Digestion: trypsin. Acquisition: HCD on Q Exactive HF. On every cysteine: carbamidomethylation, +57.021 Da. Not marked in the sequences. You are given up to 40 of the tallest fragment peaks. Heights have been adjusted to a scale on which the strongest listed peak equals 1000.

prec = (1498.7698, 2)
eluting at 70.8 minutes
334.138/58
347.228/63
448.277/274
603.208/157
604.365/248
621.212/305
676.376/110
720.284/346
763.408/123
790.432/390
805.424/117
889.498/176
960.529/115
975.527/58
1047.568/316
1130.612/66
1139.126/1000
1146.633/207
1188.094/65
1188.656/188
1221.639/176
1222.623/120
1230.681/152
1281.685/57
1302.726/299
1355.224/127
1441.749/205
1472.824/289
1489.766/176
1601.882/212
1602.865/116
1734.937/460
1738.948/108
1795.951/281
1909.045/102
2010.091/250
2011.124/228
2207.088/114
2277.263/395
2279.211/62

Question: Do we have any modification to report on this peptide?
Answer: Yes, namely deamidation on N1.

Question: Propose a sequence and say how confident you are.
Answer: N[Deamidated]GDFGEVPGITLGHEGVGVVTAVGEGVTSLK (prob. 0.90)

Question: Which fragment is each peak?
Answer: 334.138 -> internal FGE | 347.228 -> y3 | 448.277 -> y4 | 603.208 -> b6-H2O | 604.365 -> y6 | 621.212 -> b6 | 720.284 -> b7 | 790.432 -> y8 | 889.498 -> y9 | 960.529 -> y10 | 1130.612 -> y24-NH3^2 | 1139.126 -> y24^2 | 1188.094 -> b25-H2O^2 | 1188.656 -> y25^2 | 1281.685 -> y27^2 | 1355.224 -> y28^2 | 1472.824 -> y16 | 1489.766 -> precursor-H2O^2 | 1601.882 -> y17 | 1738.948 -> y18 | 1795.951 -> y19 | 1909.045 -> y20 | 2010.091 -> y21 | 2207.088 -> b23 | 2277.263 -> y24

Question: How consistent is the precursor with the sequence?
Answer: The calculated m/z equals 1498.7642; accordingly, the error equals +3.7 ppm.

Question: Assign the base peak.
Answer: Ion: y24^2. m/z: 1139.126. Corresponds to the last 24 residues (PGITLGHEGVGVVTAVGEGVTSLK), charge 2+.

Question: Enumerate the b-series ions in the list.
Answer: b6, b7 and b23.